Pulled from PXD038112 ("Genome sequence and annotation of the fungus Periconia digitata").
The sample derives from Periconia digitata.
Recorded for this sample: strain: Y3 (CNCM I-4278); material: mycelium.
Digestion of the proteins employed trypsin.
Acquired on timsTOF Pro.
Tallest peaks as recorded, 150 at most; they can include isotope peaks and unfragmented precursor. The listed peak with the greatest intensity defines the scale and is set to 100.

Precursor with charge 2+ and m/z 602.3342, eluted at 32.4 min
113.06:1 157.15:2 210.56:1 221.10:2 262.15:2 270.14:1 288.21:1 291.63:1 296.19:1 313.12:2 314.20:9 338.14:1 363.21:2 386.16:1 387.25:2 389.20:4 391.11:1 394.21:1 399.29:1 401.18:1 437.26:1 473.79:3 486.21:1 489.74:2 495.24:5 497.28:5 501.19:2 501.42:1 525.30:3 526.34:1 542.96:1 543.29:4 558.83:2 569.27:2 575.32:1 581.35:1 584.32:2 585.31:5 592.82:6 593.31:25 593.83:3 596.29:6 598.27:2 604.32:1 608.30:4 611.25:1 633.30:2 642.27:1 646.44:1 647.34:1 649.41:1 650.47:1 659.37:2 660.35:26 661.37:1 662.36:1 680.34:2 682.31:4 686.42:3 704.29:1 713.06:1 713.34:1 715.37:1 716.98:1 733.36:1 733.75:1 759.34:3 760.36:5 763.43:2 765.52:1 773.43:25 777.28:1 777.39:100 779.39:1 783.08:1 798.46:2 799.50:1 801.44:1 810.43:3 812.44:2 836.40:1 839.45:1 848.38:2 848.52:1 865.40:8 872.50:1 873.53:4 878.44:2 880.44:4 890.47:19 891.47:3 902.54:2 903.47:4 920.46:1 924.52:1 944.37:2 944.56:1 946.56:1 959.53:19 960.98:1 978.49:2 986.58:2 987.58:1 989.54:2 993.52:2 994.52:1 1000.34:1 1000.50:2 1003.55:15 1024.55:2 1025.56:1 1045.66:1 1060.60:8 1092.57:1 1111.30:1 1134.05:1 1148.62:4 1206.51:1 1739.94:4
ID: SLILPSVMTSR (confidence 99%)
PTMs: none; Chemical formula: C52H94N14O16S; Explained intensity: 43%; Bond coverage: 7 of 10; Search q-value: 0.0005; Observed mass: 1202.654 Da; Order taken from the database: V7-T9, S10-R11
Assignments: y2 at 262.15, b3-H2O at 296.19, b3 at 314.20, y7²⁺ at 389.20, y10²⁺ at 558.83, y5 at 593.31, y6 at 680.34, y7-NH3 at 760.36, y7 at 777.39, y8 at 890.47, y8+i at 891.47, b9-H2O at 924.52, y9 at 1003.55